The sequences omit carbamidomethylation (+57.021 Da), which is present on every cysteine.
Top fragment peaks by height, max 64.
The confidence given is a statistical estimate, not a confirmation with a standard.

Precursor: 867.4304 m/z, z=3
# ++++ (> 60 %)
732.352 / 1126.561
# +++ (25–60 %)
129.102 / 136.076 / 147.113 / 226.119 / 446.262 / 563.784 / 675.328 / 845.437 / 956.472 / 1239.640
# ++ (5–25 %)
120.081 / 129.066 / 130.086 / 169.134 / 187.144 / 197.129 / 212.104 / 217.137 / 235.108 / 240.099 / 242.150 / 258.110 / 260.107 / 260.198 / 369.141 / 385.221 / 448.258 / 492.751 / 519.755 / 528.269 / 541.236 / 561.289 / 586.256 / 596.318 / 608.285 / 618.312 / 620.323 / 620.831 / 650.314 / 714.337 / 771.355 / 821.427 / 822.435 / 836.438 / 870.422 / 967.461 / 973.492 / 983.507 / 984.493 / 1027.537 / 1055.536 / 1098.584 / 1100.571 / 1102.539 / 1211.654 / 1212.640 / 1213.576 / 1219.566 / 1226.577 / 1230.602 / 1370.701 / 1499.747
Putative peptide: VERPNPQYAALMQEQLGGGN[+0.9840]GELK
Match confidence: 99%
Chemical formula: C111H178N32O38S
Precursor error: -0.3 ppm
Explained intensity: 78%
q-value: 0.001
Observed mass: 2599.269 Da
Identified fragments: 129.102 = y1-H2O | 130.086 = y1-NH3 | 136.076 = immonium Y | 147.113 = y1 | 212.104 = int(PN) | 226.119 = int(PQ) | 235.108 = int(YA) | 240.099 = int(QE-H2O) | 242.150 = int(QL) | 258.110 = int(QE) | 260.107 = int(MQ) | 260.198 = y2 | 385.221 = b3 | 446.262 = y4 | 492.751 = b8++ | 519.755 = b9-NH3++ | 528.269 = b9++ | 561.289 = y5 | 563.784 = b10++ | 596.318 = b5 | 618.312 = y6 | 620.323 = b11++ | 675.328 = y7 | 714.337 = y8-H2O | 732.352 = y8 | 821.427 = b7 | 822.435 = b7 isotope | 845.437 = y9 | 956.472 = y10-NH3 | 967.461 = b8-NH3 | 973.492 = y10 | 984.493 = b8 | 1027.537 = a9 | 1055.536 = b9 | 1102.539 = y11 | 1126.561 = b10 | 1211.654 = a11 | 1213.576 = y12-NH3 | 1230.602 = y12 | 1239.640 = b11 | 1370.701 = b12

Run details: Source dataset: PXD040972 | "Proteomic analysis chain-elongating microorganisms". Conditions of this sample: organism: Clostridium kluyveri-dominated enrichment culture; material: cell pellet; medium: mineral medium. Enzyme: trypsin. The fragmentation method was HCD, and the measurements were made on Q Exactive.